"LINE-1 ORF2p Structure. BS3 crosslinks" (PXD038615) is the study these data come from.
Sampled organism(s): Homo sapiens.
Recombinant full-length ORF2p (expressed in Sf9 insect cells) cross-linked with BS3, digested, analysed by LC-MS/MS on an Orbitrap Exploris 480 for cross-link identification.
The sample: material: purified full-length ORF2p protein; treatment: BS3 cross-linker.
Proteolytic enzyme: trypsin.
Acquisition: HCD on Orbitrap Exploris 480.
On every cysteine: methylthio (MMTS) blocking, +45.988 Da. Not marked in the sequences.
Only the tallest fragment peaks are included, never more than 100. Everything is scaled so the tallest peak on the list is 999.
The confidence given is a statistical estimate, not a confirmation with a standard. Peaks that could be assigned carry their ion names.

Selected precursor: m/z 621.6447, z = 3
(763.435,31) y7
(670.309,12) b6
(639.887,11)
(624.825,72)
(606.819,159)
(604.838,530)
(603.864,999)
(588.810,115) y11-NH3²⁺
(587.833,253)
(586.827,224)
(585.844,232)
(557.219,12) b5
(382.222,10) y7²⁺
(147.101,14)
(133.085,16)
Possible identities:
- [Gln->pyro-Glu]-QTESQIMGELPFTIASK (confidence 60%)